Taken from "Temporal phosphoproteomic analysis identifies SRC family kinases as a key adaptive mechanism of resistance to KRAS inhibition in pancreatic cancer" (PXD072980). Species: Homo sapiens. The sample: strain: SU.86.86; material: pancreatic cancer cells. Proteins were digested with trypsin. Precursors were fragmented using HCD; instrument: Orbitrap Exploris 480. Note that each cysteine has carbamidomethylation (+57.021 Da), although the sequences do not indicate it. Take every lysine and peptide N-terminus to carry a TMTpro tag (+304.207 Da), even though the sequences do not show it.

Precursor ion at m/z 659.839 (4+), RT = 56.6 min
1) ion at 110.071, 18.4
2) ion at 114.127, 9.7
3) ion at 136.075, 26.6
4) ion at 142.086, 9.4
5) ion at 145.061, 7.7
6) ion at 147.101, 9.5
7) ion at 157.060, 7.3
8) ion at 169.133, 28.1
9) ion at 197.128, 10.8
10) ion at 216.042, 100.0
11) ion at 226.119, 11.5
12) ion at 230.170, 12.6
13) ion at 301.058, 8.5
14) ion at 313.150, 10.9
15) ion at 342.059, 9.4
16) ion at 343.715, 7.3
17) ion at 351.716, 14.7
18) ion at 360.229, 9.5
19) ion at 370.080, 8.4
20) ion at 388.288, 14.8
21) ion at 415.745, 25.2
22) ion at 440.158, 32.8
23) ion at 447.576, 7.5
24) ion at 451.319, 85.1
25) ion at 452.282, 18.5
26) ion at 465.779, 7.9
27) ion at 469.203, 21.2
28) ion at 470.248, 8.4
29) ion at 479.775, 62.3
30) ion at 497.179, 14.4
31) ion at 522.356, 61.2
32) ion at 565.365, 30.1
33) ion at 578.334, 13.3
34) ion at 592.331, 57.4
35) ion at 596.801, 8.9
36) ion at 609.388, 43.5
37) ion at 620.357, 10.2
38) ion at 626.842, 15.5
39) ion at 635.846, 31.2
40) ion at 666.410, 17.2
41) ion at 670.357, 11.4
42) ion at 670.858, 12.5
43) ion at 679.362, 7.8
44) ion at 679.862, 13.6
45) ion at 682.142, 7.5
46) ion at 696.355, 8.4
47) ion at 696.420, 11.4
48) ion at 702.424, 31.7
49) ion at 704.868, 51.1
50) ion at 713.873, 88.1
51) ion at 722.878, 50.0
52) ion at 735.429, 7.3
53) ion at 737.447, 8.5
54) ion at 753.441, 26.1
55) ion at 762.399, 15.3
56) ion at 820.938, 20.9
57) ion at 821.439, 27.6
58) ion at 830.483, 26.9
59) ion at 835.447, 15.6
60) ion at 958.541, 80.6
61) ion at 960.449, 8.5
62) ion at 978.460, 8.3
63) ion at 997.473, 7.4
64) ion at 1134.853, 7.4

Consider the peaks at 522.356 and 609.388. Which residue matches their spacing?
The difference is 87.032, which corresponds to serine (S), residue mass 87.032.

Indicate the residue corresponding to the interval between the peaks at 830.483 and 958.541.
The separation is 128.058, consistent with glutamine (Q) at residue mass 128.059.

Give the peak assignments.
- y1 +K, 451.319
- y2 +A, 522.356
- y3 +S, 609.388
- y4 +S, 696.420
- y5 +G, 753.441
- y8^2+ +PVY(ph), 596.801
- b1 +F, 452.282
- b2 +I, 565.365
- b3 +H, 702.424
- b3^2+, 351.716
- b4 +Q, 830.483
- b4^2+, 415.745
- b5 +Q, 958.541
- b5^2+, 479.775
- b7^2+ +PQ, 592.331
- b8^2+ +S, 635.846
- b9^2+ +S, 679.362
- b10^2+ +S, 722.878
- b12^2+ +PV, 820.938
- y5-H2O, 735.429
- y6-H2O, 978.460
- b8-H2O^2+, 626.842
- b9-H2O^2+, 670.357
- b10-H2O^2+, 713.873
- b11-H2O^2+, 762.399
- GS internal, 145.061
- PV-CO internal, 169.133
- PV internal, 197.128
- QP internal, 226.119
- Y(ph)G internal, 301.058
- PQS internal, 313.150
- PVY(ph) internal, 440.158
- PVY(ph)G internal, 497.179
- immonium H, 110.071
- immonium Y, 136.075
- immonium Y(ph), 216.042
- b9-H2O^2+ M+1, 670.858
- b12^2+ M+1, 821.439

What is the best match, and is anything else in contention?
FIHQQPQSSSPVY(ph)GSSAK
Certainty: very strong, 98%

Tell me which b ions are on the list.
b1, b2, b3, b4, b5, b7, b8, b9, b10 and b12.